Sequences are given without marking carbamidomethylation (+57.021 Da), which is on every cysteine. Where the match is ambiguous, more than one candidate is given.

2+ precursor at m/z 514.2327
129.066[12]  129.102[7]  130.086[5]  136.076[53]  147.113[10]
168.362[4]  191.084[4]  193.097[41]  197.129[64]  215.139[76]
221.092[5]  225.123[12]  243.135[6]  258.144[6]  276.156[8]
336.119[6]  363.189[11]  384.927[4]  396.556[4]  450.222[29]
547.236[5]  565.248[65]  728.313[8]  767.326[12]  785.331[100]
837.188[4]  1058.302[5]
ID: EIGYDSSEK
P(correct): 0.99
Mods: none; Elemental formula: C43H66N10O19; Error: +0.3 ppm; Bond coverage: 7 of 8; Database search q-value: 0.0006; Organism: Hypsibius exemplaris
Identified fragments: y1 = 147.113, y2 = 276.156, y3 = 363.189, y4 = 450.222, y5 = 565.248, y6 = 728.313, y7 = 785.331, b2 = 243.135, y1-H2O = 129.102, y1-NH3 = 130.086, y2-H2O = 258.144, y5-H2O = 547.236, y7-H2O = 767.326, b2-H2O = 225.123, a2 = 215.139, int(GY-CO) = 193.097, int(GY) = 221.092, int(GYD) = 336.119, immonium Y = 136.076

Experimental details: Species in the dataset: Ramazzottius varieornatus and Hypsibius exemplaris. Peptides were generated by digestion with trypsin. Instrument = Orbitrap Exploris 480; fragmentation = HCD.